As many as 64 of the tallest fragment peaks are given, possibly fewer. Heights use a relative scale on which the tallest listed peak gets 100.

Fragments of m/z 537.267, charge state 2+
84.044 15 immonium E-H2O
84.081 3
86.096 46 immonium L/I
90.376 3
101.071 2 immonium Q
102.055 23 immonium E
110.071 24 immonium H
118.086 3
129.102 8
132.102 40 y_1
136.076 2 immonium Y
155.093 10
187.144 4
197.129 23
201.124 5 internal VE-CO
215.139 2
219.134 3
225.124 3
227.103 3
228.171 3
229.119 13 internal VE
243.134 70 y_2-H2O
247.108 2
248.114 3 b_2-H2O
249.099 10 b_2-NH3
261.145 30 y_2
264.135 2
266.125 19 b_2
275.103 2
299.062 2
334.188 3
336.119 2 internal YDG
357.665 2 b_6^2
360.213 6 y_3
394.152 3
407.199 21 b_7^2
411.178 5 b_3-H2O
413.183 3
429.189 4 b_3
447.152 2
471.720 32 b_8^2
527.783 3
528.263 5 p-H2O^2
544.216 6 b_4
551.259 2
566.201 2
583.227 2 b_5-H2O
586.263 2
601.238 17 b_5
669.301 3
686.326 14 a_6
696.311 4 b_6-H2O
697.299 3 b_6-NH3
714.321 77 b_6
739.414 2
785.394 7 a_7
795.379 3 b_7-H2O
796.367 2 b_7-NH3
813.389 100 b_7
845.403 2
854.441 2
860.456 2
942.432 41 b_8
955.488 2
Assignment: HQYDGLVEL
Match confidence: confident, 99%
Also possible: none in contention
Mods: none; Explained intensity: 86%; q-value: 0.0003
Likely also present: KVPEWVDTV, 2+, precursor 536.79. Ions: y_1 118.086, y_2 219.134, b_2 228.171, b_6 739.414, y_7 845.403, b_7 854.441, b_8 955.488

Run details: Organism(s): Homo sapiens. The sample: run type: fraction series; strain: SK-N-MC expressing HLA-A*02:01; material: cells; health: Ewing sarcoma; treatment: interferon gamma; dose: 100 IU/mL; time: 24 h; extract: HLA class I peptides (bb7.2 immunoprecipitation); fraction: 2. No protease digestion was performed before the peptides were measured. MS/MS on Orbitrap Fusion, fragmentation by HCD.